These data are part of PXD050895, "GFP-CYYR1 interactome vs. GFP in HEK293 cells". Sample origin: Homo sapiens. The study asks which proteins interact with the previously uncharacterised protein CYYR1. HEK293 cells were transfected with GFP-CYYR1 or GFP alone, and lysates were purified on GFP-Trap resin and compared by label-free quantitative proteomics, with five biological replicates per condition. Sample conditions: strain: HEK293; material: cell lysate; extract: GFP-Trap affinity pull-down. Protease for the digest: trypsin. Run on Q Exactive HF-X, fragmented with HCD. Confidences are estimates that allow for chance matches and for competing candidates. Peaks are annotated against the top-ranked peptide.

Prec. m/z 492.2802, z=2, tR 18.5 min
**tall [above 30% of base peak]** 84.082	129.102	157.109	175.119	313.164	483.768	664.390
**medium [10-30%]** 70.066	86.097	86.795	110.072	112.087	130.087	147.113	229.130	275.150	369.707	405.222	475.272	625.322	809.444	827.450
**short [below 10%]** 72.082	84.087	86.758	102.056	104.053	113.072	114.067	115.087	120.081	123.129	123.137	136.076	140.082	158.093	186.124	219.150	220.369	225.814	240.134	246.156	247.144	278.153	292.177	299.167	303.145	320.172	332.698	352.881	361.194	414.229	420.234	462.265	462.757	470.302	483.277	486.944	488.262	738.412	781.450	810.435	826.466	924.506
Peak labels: 175.119 [y1 +R], 246.156 [y2 +A], 664.390 [y6], 332.698 [y6++], 827.450 [y7 +Y], 414.229 [y7++], 320.172 [b2 +RY], 488.262 [b4 +PA], 625.322 [b5 +H], 313.164 [b5++], 738.412 [b6 +L], 369.707 [b6++], 809.444 [b7 +A], 405.222 [b7++], 157.109 [y1-H2O], 158.093 [y1-NH3], 229.130 [y2-NH3], 810.435 [y7-NH3], 303.145 [b2-NH3], 361.194 [b6-NH3++], 292.177 [a2], 781.450 [a7], 483.277 [precursor-H2O++], 483.768 [precursor-NH3++], 70.066 [imm P], 86.097 [imm L/I], 110.072 [imm H], 112.087 [imm R-NH3], 136.076 [imm Y]
Matches: {"RYPAHLAR": "99%"}
Modifications: none
Elemental formula: C44H70N16O10
Monoisotopic mass: 982.5461 Da
Precursor mass error: -0.2 ppm
Intensity explained: 63%
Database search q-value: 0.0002
Neutral mass: 982.546 Da